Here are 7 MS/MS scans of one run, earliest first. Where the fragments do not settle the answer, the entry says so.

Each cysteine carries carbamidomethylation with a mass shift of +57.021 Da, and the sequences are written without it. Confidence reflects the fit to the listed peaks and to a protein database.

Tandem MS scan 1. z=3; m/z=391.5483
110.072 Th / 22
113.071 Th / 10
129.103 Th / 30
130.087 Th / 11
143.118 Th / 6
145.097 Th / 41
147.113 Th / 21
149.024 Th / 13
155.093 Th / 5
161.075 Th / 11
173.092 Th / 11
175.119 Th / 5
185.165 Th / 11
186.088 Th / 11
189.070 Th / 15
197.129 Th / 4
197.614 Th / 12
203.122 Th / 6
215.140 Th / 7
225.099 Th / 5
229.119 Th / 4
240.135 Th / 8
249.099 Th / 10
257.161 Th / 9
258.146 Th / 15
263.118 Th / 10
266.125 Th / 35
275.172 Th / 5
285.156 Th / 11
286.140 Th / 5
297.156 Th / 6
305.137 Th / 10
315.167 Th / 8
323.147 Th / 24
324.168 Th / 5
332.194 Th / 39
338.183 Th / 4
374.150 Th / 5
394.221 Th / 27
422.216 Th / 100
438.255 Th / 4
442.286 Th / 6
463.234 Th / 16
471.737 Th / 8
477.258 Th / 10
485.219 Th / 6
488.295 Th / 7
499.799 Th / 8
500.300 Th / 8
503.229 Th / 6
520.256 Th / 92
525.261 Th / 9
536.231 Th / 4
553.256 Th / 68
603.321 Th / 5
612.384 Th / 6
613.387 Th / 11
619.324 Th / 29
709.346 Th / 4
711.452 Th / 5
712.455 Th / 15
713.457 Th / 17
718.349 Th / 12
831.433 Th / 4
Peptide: LVEIDN[Deamidated]GKQR (confidence 70%)
What each peak is:
110.072 Th / 22 unassigned
113.071 Th / 10 unassigned
129.103 Th / 30 unassigned
130.087 Th / 11 unassigned
143.118 Th / 6 unassigned
145.097 Th / 41 unassigned
147.113 Th / 21 unassigned
149.024 Th / 13 unassigned
155.093 Th / 5 unassigned
161.075 Th / 11 unassigned
173.092 Th / 11 unassigned
175.119 Th / 5 y1
185.165 Th / 11 a2
186.088 Th / 11 unassigned
189.070 Th / 15 unassigned
197.129 Th / 4 unassigned
197.614 Th / 12 unassigned
203.122 Th / 6 unassigned
215.140 Th / 7 unassigned
225.099 Th / 5 unassigned
229.119 Th / 4 unassigned
240.135 Th / 8 unassigned
249.099 Th / 10 unassigned
257.161 Th / 9 unassigned
258.146 Th / 15 unassigned
263.118 Th / 10 unassigned
266.125 Th / 35 unassigned
275.172 Th / 5 unassigned
285.156 Th / 11 unassigned
286.140 Th / 5 unassigned
297.156 Th / 6 unassigned
305.137 Th / 10 unassigned
315.167 Th / 8 unassigned
323.147 Th / 24 unassigned
324.168 Th / 5 unassigned
332.194 Th / 39 unassigned
338.183 Th / 4 unassigned
374.150 Th / 5 unassigned
394.221 Th / 27 unassigned
422.216 Th / 100 unassigned
438.255 Th / 4 unassigned
442.286 Th / 6 unassigned
463.234 Th / 16 unassigned
471.737 Th / 8 y8-H2O 2+
477.258 Th / 10 unassigned
485.219 Th / 6 unassigned
488.295 Th / 7 y4
499.799 Th / 8 unassigned
500.300 Th / 8 unassigned
503.229 Th / 6 unassigned
520.256 Th / 92 unassigned
525.261 Th / 9 unassigned
536.231 Th / 4 unassigned
553.256 Th / 68 unassigned
603.321 Th / 5 y5
612.384 Th / 6 unassigned
613.387 Th / 11 unassigned
619.324 Th / 29 unassigned
709.346 Th / 4 unassigned
711.452 Th / 5 unassigned
712.455 Th / 15 unassigned
713.457 Th / 17 unassigned
718.349 Th / 12 y6
831.433 Th / 4 y7

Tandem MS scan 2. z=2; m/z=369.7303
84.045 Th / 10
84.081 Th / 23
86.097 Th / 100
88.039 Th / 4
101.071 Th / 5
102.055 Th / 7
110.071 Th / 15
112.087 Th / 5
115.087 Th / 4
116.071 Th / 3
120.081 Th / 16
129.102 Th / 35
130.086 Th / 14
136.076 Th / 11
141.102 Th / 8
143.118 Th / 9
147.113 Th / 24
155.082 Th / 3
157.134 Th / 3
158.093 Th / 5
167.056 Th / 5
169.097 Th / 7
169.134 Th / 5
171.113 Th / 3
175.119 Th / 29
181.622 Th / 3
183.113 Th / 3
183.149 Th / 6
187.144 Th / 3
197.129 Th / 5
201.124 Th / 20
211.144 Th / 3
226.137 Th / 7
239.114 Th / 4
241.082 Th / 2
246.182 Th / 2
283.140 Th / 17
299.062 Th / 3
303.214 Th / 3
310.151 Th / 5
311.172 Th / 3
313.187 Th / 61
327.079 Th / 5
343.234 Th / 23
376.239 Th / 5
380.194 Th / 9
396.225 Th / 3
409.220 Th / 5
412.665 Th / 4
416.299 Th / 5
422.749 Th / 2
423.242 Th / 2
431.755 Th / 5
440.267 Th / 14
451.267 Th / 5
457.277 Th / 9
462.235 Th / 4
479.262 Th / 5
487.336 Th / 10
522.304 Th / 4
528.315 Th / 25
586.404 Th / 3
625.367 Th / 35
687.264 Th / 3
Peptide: LPANPVK (confidence 99%)
PTMs: none | Chemical formula: C34H59N9O9 | Error: +3.3 ppm | Share of listed intensity explained: 62%
What each peak is:
84.045 Th / 10 unassigned
84.081 Th / 23 imm. K-NH3
86.097 Th / 100 imm. L/I
88.039 Th / 4 unassigned
101.071 Th / 5 unassigned
102.055 Th / 7 unassigned
110.071 Th / 15 unassigned
112.087 Th / 5 unassigned
115.087 Th / 4 unassigned
116.071 Th / 3 unassigned
120.081 Th / 16 unassigned
129.102 Th / 35 y1-H2O
130.086 Th / 14 y1-NH3
136.076 Th / 11 unassigned
141.102 Th / 8 int. PA-CO
143.118 Th / 9 unassigned
147.113 Th / 24 y1
155.082 Th / 3 unassigned
157.134 Th / 3 unassigned
158.093 Th / 5 unassigned
167.056 Th / 5 unassigned
169.097 Th / 7 int. PA
169.134 Th / 5 int. PV-CO
171.113 Th / 3 unassigned
175.119 Th / 29 unassigned
181.622 Th / 3 unassigned
183.113 Th / 3 unassigned
183.149 Th / 6 a2
187.144 Th / 3 unassigned
197.129 Th / 5 int. PV
201.124 Th / 20 unassigned
211.144 Th / 3 b2
226.137 Th / 7 unassigned
239.114 Th / 4 unassigned
241.082 Th / 2 unassigned
246.182 Th / 2 y2
283.140 Th / 17 int. PAN
299.062 Th / 3 unassigned
303.214 Th / 3 unassigned
310.151 Th / 5 unassigned
311.172 Th / 3 int. NPV
313.187 Th / 61 y6 2+
327.079 Th / 5 unassigned
343.234 Th / 23 y3
376.239 Th / 5 unassigned
380.194 Th / 9 int. PANP
396.225 Th / 3 b4
409.220 Th / 5 unassigned
412.665 Th / 4 unassigned
416.299 Th / 5 unassigned
422.749 Th / 2 unassigned
423.242 Th / 2 unassigned
431.755 Th / 5 unassigned
440.267 Th / 14 unassigned
451.267 Th / 5 unassigned
457.277 Th / 9 y4
462.235 Th / 4 unassigned
479.262 Th / 5 int. PANPV
487.336 Th / 10 unassigned
522.304 Th / 4 unassigned
528.315 Th / 25 y5
586.404 Th / 3 unassigned
625.367 Th / 35 y6
687.264 Th / 3 unassigned

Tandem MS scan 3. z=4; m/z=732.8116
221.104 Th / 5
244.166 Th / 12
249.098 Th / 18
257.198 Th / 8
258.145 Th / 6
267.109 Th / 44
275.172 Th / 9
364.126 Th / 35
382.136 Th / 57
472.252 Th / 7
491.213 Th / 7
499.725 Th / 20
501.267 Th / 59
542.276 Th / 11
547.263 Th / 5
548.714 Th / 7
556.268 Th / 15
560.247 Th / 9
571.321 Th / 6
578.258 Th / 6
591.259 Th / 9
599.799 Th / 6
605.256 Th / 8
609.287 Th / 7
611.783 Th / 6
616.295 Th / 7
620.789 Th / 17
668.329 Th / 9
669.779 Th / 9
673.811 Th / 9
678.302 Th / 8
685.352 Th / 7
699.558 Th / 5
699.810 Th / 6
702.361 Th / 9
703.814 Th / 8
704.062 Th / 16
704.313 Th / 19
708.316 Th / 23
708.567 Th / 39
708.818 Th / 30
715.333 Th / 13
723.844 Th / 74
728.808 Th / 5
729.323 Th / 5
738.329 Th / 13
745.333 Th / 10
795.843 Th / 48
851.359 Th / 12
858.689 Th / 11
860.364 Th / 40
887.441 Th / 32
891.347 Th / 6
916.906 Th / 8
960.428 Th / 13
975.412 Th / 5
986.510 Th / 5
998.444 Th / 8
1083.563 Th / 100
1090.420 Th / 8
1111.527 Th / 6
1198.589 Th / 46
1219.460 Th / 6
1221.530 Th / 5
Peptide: KKPSEDES[Phospho]DLEDEEEKSQEDPEQK (confidence 80%); else KKPS[Phospho]EDESDLEDEEEKSQEDPEQK (confidence 15%)
Same sequence; the site is what is uncertain.
What each peak is (best match):
221.104 Th / 5 unassigned
244.166 Th / 12 unassigned
249.098 Th / 18 unassigned
257.198 Th / 8 b2
258.145 Th / 6 y2-NH3
267.109 Th / 44 unassigned
275.172 Th / 9 y2
364.126 Th / 35 unassigned
382.136 Th / 57 unassigned
472.252 Th / 7 unassigned
491.213 Th / 7 unassigned
499.725 Th / 20 b9-H3PO4 2+
501.267 Th / 59 y4
542.276 Th / 11 unassigned
547.263 Th / 5 unassigned
548.714 Th / 7 b9 2+
556.268 Th / 15 b10-H3PO4 2+
560.247 Th / 9 unassigned
571.321 Th / 6 unassigned
578.258 Th / 6 unassigned
591.259 Th / 9 unassigned
599.799 Th / 6 unassigned
605.256 Th / 8 b10 2+
609.287 Th / 7 y10 2+
611.783 Th / 6 unassigned
616.295 Th / 7 y5
620.789 Th / 17 b11-H3PO4 2+
668.329 Th / 9 b6-NH3
669.779 Th / 9 b11 2+
673.811 Th / 9 y11 2+
678.302 Th / 8 b12-H3PO4 2+
685.352 Th / 7 b6
699.558 Th / 5 unassigned
699.810 Th / 6 unassigned
702.361 Th / 9 unassigned
703.814 Th / 8 unassigned
704.062 Th / 16 unassigned
704.313 Th / 19 unassigned
708.316 Th / 23 precursor-H3PO4 4+
708.567 Th / 39 precursor-H3PO4 4+ M+1
708.818 Th / 30 precursor-H3PO4 4+ M+2
715.333 Th / 13 unassigned
723.844 Th / 74 unassigned
728.808 Th / 5 unassigned
729.323 Th / 5 y12-H2O 2+
738.329 Th / 13 y12 2+
745.333 Th / 10 y6
795.843 Th / 48 y13 2+
851.359 Th / 12 y14-H2O 2+
858.689 Th / 11 unassigned
860.364 Th / 40 y14 2+
887.441 Th / 32 unassigned
891.347 Th / 6 y22 3+
916.906 Th / 8 y15 2+
960.428 Th / 13 y8
975.412 Th / 5 unassigned
986.510 Th / 5 unassigned
998.444 Th / 8 b9-H3PO4
1083.563 Th / 100 unassigned
1090.420 Th / 8 unassigned
1111.527 Th / 6 b10-H3PO4
1198.589 Th / 46 unassigned
1219.460 Th / 6 unassigned
1221.530 Th / 5 unassigned

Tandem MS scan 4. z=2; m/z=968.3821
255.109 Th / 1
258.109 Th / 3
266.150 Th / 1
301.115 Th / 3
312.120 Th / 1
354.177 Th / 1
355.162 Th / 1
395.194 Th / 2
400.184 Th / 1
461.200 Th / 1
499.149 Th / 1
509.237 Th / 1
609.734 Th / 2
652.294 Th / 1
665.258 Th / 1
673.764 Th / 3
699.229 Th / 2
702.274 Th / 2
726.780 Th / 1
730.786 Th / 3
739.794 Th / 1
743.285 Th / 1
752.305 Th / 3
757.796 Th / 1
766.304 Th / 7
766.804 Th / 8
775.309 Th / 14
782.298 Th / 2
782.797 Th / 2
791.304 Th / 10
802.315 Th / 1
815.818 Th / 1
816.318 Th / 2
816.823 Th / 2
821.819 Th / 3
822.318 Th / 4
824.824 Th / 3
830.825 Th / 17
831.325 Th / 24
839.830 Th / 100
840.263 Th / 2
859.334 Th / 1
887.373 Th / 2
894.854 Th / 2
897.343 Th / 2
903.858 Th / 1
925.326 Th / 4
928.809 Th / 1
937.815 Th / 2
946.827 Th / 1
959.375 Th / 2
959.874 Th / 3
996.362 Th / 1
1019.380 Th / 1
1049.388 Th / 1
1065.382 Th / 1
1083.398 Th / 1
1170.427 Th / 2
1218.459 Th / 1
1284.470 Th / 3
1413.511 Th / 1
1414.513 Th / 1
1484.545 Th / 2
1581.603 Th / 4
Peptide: AADPPAENSSAPEAEQGGAE with a calcium ion in place of two protons (+37.947 Da); the site is not settled (confidence 40%)
What each peak is:
255.109 Th / 1 unassigned
258.109 Th / 3 b3
266.150 Th / 1 unassigned
301.115 Th / 3 unassigned
312.120 Th / 1 unassigned
354.177 Th / 1 unassigned
355.162 Th / 1 b4
395.194 Th / 2 unassigned
400.184 Th / 1 unassigned
461.200 Th / 1 y5
499.149 Th / 1 unassigned
509.237 Th / 1 unassigned
609.734 Th / 2 unassigned
652.294 Th / 1 b7
665.258 Th / 1 unassigned
673.764 Th / 3 unassigned
699.229 Th / 2 y7
702.274 Th / 2 unassigned
726.780 Th / 1 unassigned
730.786 Th / 3 unassigned
739.794 Th / 1 unassigned
743.285 Th / 1 unassigned
752.305 Th / 3 unassigned
757.796 Th / 1 unassigned
766.304 Th / 7 unassigned
766.804 Th / 8 unassigned
775.309 Th / 14 unassigned
782.298 Th / 2 unassigned
782.797 Th / 2 unassigned
791.304 Th / 10 unassigned
802.315 Th / 1 unassigned
815.818 Th / 1 unassigned
816.318 Th / 2 unassigned
816.823 Th / 2 unassigned
821.819 Th / 3 unassigned
822.318 Th / 4 unassigned
824.824 Th / 3 unassigned
830.825 Th / 17 unassigned
831.325 Th / 24 unassigned
839.830 Th / 100 unassigned
840.263 Th / 2 unassigned
859.334 Th / 1 unassigned
887.373 Th / 2 unassigned
894.854 Th / 2 unassigned
897.343 Th / 2 unassigned
903.858 Th / 1 unassigned
925.326 Th / 4 y9
928.809 Th / 1 unassigned
937.815 Th / 2 unassigned
946.827 Th / 1 unassigned
959.375 Th / 2 precursor-H2O 2+
959.874 Th / 3 precursor-NH3 2+
996.362 Th / 1 y10
1019.380 Th / 1 unassigned
1049.388 Th / 1 unassigned
1065.382 Th / 1 y11-H2O
1083.398 Th / 1 y11
1170.427 Th / 2 y12
1218.459 Th / 1 unassigned
1284.470 Th / 3 y13
1413.511 Th / 1 y14
1414.513 Th / 1 y14 M+1
1484.545 Th / 2 y15
1581.603 Th / 4 y16

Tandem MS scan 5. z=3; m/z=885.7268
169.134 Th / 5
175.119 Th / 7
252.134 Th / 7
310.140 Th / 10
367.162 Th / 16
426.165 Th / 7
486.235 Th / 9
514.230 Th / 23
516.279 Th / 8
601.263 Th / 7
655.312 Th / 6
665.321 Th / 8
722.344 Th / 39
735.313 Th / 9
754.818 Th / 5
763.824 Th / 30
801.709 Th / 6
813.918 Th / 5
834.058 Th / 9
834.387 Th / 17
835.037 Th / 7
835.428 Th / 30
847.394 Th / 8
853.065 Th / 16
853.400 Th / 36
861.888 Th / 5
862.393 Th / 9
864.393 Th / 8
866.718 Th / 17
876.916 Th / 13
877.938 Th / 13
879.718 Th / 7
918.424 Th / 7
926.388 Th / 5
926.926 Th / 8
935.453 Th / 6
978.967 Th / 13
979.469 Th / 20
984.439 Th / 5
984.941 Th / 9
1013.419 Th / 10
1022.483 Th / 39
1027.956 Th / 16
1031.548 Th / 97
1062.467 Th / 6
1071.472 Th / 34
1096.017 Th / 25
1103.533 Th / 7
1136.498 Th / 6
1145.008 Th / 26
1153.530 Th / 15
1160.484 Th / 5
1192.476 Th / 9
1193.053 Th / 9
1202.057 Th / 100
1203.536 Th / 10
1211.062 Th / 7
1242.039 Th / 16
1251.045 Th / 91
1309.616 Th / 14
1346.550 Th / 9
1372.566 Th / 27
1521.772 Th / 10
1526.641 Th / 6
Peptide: GPPDFSSDEEREPT[Phospho]PVLGSGTSTGR (confidence 98%)
PTMs: phosphorylation on T14 | Chemical formula: C107H168N31O46P | Error: +3.3 ppm | Share of listed intensity explained: 81%
What each peak is:
169.134 Th / 5 unassigned
175.119 Th / 7 y1
252.134 Th / 7 b3
310.140 Th / 10 int. PPD
367.162 Th / 16 b4
426.165 Th / 7 unassigned
486.235 Th / 9 a5
514.230 Th / 23 b5
516.279 Th / 8 y11 2+
601.263 Th / 7 b6
655.312 Th / 6 y13 2+
665.321 Th / 8 y7
722.344 Th / 39 y8
735.313 Th / 9 unassigned
754.818 Th / 5 unassigned
763.824 Th / 30 b14-H3PO4 2+
801.709 Th / 6 unassigned
813.918 Th / 5 unassigned
834.058 Th / 9 unassigned
834.387 Th / 17 unassigned
835.037 Th / 7 unassigned
835.428 Th / 30 y9
847.394 Th / 8 unassigned
853.065 Th / 16 precursor-H3PO4 3+
853.400 Th / 36 y16-H2O 2+
861.888 Th / 5 b16-H3PO4 2+
862.393 Th / 9 b16-H3PO4 2+ M+1
864.393 Th / 8 unassigned
866.718 Th / 17 y24 3+
876.916 Th / 13 unassigned
877.938 Th / 13 y17-H3PO4 2+
879.718 Th / 7 precursor-H2O 3+
918.424 Th / 7 b17-H3PO4 2+
926.388 Th / 5 unassigned
926.926 Th / 8 y17 2+
935.453 Th / 6 y18-H3PO4 2+
978.967 Th / 13 y19-H3PO4 2+
979.469 Th / 20 y19-H3PO4 2+ M+1
984.439 Th / 5 y18 2+
984.941 Th / 9 y18 2+ M+1
1013.419 Th / 10 unassigned
1022.483 Th / 39 y20-H3PO4 2+
1027.956 Th / 16 y19 2+
1031.548 Th / 97 y11
1062.467 Th / 6 y20-H2O 2+
1071.472 Th / 34 y20 2+
1096.017 Th / 25 y21-H3PO4 2+
1103.533 Th / 7 unassigned
1136.498 Th / 6 y21-NH3 2+
1145.008 Th / 26 y21 2+
1153.530 Th / 15 y22-H3PO4 2+
1160.484 Th / 5 unassigned
1192.476 Th / 9 unassigned
1193.053 Th / 9 unassigned
1202.057 Th / 100 y23-H3PO4 2+
1203.536 Th / 10 unassigned
1211.062 Th / 7 unassigned
1242.039 Th / 16 y23-H2O 2+
1251.045 Th / 91 y23 2+
1309.616 Th / 14 y13
1346.550 Th / 9 b12
1372.566 Th / 27 unassigned
1521.772 Th / 10 unassigned
1526.641 Th / 6 b14-H3PO4

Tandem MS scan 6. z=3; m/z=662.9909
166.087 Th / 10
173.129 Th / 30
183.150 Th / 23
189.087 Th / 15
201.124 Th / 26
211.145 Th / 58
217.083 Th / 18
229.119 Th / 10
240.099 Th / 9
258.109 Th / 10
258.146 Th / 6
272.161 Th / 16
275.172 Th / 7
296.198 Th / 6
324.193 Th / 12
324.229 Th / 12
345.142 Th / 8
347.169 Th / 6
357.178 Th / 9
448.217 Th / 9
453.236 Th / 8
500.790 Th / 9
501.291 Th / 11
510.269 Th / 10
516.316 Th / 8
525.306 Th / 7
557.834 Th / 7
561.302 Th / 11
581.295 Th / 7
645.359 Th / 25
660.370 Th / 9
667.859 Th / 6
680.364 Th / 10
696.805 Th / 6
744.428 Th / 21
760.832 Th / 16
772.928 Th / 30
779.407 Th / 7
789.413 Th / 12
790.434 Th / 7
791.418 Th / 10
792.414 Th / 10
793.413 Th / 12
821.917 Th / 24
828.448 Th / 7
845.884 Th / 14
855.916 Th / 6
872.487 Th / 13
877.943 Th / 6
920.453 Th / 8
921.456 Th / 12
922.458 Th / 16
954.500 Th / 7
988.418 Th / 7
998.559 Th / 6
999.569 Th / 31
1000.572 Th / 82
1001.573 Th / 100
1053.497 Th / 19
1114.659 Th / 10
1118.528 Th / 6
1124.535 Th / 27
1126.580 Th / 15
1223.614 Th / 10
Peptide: SEQPLSQVIQSLS[Phospho]PEHK (confidence 70%); else SEQPLSQVIQS[Phospho]LSPEHK (confidence 15%)
Same sequence; the site is what is uncertain.
What each peak is (best match):
166.087 Th / 10 unassigned
173.129 Th / 30 unassigned
183.150 Th / 23 unassigned
189.087 Th / 15 a2
201.124 Th / 26 unassigned
211.145 Th / 58 unassigned
217.083 Th / 18 b2
229.119 Th / 10 unassigned
240.099 Th / 9 unassigned
258.109 Th / 10 unassigned
258.146 Th / 6 unassigned
272.161 Th / 16 unassigned
275.172 Th / 7 unassigned
296.198 Th / 6 unassigned
324.193 Th / 12 unassigned
324.229 Th / 12 unassigned
345.142 Th / 8 b3
347.169 Th / 6 unassigned
357.178 Th / 9 unassigned
448.217 Th / 9 unassigned
453.236 Th / 8 unassigned
500.790 Th / 9 unassigned
501.291 Th / 11 unassigned
510.269 Th / 10 y4
516.316 Th / 8 unassigned
525.306 Th / 7 unassigned
557.834 Th / 7 unassigned
561.302 Th / 11 unassigned
581.295 Th / 7 unassigned
645.359 Th / 25 unassigned
660.370 Th / 9 unassigned
667.859 Th / 6 y12-H3PO4 2+
680.364 Th / 10 unassigned
696.805 Th / 6 unassigned
744.428 Th / 21 unassigned
760.832 Th / 16 unassigned
772.928 Th / 30 y14-H3PO4 2+
779.407 Th / 7 y7-H3PO4
789.413 Th / 12 unassigned
790.434 Th / 7 unassigned
791.418 Th / 10 unassigned
792.414 Th / 10 unassigned
793.413 Th / 12 unassigned
821.917 Th / 24 y14 2+
828.448 Th / 7 unassigned
845.884 Th / 14 unassigned
855.916 Th / 6 unassigned
872.487 Th / 13 unassigned
877.943 Th / 6 unassigned
920.453 Th / 8 unassigned
921.456 Th / 12 unassigned
922.458 Th / 16 unassigned
954.500 Th / 7 unassigned
988.418 Th / 7 y8-NH3
998.559 Th / 6 unassigned
999.569 Th / 31 unassigned
1000.572 Th / 82 unassigned
1001.573 Th / 100 unassigned
1053.497 Th / 19 unassigned
1114.659 Th / 10 unassigned
1118.528 Th / 6 y9
1124.535 Th / 27 unassigned
1126.580 Th / 15 unassigned
1223.614 Th / 10 unassigned

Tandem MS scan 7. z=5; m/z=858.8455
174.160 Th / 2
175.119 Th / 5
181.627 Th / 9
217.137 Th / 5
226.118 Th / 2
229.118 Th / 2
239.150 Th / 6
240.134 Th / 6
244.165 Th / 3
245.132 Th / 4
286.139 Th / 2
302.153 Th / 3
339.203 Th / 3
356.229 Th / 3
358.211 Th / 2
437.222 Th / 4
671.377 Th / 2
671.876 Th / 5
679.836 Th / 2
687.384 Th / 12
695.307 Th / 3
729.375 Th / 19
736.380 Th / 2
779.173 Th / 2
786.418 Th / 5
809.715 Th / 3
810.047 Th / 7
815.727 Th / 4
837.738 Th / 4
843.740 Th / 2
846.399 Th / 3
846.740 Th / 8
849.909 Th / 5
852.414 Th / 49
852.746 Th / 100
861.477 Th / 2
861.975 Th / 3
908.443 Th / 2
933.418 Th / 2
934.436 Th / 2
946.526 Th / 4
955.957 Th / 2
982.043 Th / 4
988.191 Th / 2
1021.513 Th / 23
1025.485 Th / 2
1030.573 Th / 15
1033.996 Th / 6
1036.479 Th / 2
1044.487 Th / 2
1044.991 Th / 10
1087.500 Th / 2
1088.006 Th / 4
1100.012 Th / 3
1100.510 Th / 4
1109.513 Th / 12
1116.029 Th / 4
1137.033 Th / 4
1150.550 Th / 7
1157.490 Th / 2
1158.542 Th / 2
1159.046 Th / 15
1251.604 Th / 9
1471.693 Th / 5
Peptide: ESSEDKAVSPPNKETVPDVGYPAGIDEINEADLVRPLLPK via the M+1 peak (confidence 90%)
PTMs: none | Chemical formula: C188H302N48O66 | Share of listed intensity explained: 16%
What each peak is:
174.160 Th / 2 unassigned
175.119 Th / 5 unassigned
181.627 Th / 9 unassigned
217.137 Th / 5 unassigned
226.118 Th / 2 unassigned
229.118 Th / 2 unassigned
239.150 Th / 6 unassigned
240.134 Th / 6 unassigned
244.165 Th / 3 y2
245.132 Th / 4 unassigned
286.139 Th / 2 unassigned
302.153 Th / 3 unassigned
339.203 Th / 3 unassigned
356.229 Th / 3 unassigned
358.211 Th / 2 unassigned
437.222 Th / 4 unassigned
671.377 Th / 2 unassigned
671.876 Th / 5 unassigned
679.836 Th / 2 unassigned
687.384 Th / 12 y19 3+
695.307 Th / 3 unassigned
729.375 Th / 19 unassigned
736.380 Th / 2 unassigned
779.173 Th / 2 unassigned
786.418 Th / 5 unassigned
809.715 Th / 3 unassigned
810.047 Th / 7 unassigned
815.727 Th / 4 unassigned
837.738 Th / 4 unassigned
843.740 Th / 2 unassigned
846.399 Th / 3 unassigned
846.740 Th / 8 unassigned
849.909 Th / 5 b16 2+
852.414 Th / 49 unassigned
852.746 Th / 100 unassigned
861.477 Th / 2 y15 2+
861.975 Th / 3 y15 2+ M+1
908.443 Th / 2 unassigned
933.418 Th / 2 b9
934.436 Th / 2 unassigned
946.526 Th / 4 y17 2+
955.957 Th / 2 b18 2+
982.043 Th / 4 y18 2+
988.191 Th / 2 unassigned
1021.513 Th / 23 unassigned
1025.485 Th / 2 b20-NH3 2+
1030.573 Th / 15 y19 2+
1033.996 Th / 6 b20 2+
1036.479 Th / 2 unassigned
1044.487 Th / 2 unassigned
1044.991 Th / 10 unassigned
1087.500 Th / 2 unassigned
1088.006 Th / 4 unassigned
1100.012 Th / 3 unassigned
1100.510 Th / 4 unassigned
1109.513 Th / 12 b11-H2O
1116.029 Th / 4 unassigned
1137.033 Th / 4 unassigned
1150.550 Th / 7 unassigned
1157.490 Th / 2 unassigned
1158.542 Th / 2 unassigned
1159.046 Th / 15 unassigned
1251.604 Th / 9 unassigned
1471.693 Th / 5 unassigned

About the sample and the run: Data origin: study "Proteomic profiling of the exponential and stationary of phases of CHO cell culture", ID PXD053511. Taxonomy: Cricetulus griseus. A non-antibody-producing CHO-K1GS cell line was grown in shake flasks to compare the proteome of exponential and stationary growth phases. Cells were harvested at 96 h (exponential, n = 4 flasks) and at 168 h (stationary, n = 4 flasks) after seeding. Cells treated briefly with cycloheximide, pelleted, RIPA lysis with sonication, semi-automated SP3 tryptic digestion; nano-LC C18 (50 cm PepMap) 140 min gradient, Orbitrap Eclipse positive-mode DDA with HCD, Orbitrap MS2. Peptides were produced with trypsin as the protease. The peptide ions were fragmented by HCD; the mass spectrometer was Orbitrap Eclipse.